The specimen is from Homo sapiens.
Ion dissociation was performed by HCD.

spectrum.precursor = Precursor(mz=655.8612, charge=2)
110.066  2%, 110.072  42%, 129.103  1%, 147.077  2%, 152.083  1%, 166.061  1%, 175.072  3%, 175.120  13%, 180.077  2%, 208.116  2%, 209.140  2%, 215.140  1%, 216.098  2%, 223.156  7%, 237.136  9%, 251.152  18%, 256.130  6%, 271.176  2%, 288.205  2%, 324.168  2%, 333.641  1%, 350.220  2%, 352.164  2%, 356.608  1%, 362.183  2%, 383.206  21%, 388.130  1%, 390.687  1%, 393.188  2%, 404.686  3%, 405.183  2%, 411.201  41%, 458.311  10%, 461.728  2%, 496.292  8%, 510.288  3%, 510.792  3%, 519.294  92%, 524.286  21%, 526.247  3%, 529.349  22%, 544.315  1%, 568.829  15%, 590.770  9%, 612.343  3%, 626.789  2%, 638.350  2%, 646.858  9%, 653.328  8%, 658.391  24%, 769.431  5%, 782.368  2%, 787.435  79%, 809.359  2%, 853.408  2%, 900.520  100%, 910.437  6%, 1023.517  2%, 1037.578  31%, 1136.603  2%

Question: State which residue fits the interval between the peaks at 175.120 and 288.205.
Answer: That is a gap of 113.085, so it matches leucine or isoleucine (L/I) (residue mass 113.084).

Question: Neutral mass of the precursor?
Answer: Using (m/z − 1.00728) × 2, the mass is 1309.708 Da.

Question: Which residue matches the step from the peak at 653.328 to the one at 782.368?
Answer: The spacing comes out at 129.040. That corresponds to glutamate (E), residue mass 129.043.

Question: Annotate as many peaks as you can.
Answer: 175.120 y1 | 288.205 y2 | 458.311 y4 | 529.349 y5 | 658.391 y6 | 787.435 y7 | 900.520 y8 | 1037.578 y9 | 519.294 y9^2 | 568.829 y10^2 | 612.343 y11^2 | 175.072 b2 | 411.201 b4 | 524.286 b5 | 653.328 b6 | 782.368 b7 | 853.408 b8 | 910.437 b9 | 1023.517 b10 | 1136.603 b11 | 271.176 y2-17 | 769.431 y7-18 | 510.288 y9-18^2 | 256.130 b3-18 | 393.188 b4-18 | 147.077 a2 | 383.206 a4 | 496.292 a5 | 646.858 p-18^2 | 209.140 VH-28 internal | 223.156 HL-28 internal | 237.136 VH internal | 251.152 HL internal | 324.168 SVH internal | 350.220 VHL internal | 110.072 H immonium | 510.792 y9-18^2+i

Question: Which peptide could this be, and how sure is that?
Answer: SSVHLEEAGILR
Probability: 99%